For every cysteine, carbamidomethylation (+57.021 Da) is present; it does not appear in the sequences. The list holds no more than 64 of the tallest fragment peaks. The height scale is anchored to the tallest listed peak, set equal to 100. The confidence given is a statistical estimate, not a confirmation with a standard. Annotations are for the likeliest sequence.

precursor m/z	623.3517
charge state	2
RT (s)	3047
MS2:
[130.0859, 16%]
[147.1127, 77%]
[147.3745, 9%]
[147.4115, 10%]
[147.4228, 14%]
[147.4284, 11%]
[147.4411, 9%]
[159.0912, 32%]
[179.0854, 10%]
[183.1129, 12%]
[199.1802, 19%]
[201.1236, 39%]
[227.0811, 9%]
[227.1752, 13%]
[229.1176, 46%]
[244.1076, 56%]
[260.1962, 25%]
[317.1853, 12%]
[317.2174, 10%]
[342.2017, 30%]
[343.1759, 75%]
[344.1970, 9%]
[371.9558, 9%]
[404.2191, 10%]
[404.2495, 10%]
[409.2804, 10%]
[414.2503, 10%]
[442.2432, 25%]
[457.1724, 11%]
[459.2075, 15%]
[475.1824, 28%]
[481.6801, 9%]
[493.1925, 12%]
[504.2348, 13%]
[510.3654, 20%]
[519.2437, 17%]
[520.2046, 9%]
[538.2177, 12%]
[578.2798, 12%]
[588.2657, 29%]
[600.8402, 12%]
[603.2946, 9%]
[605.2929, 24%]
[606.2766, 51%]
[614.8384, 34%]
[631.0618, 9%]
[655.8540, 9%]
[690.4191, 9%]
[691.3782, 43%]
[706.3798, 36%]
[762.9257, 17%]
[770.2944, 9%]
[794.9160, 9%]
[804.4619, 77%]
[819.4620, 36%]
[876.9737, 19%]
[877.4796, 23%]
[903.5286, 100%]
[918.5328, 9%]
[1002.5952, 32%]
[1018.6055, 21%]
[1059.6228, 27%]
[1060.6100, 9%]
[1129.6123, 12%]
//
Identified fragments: 130.09 is y1-NH3, 147.11 is y1, 159.09 is immonium W, 244.11 is b2, 260.20 is y2, 317.22 is y3, 343.18 is b3, 404.25 is y4, 414.25 is a4, 442.24 is b4, 614.84 is parent-NH3(2+), 691.38 is y6, 804.46 is y7, 903.53 is y8, 1002.60 is y9, 1059.62 is y10
Possible peptides:
  WGVVITWSGIK	confident
Share of listed intensity explained: 45%
Observed mass: 1244.689 Da
Order taken from the database: T6-W7

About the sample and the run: Sample details: run type: standard. The experiment used HCD for fragmentation. No biological sample was used; the peptides were synthesised.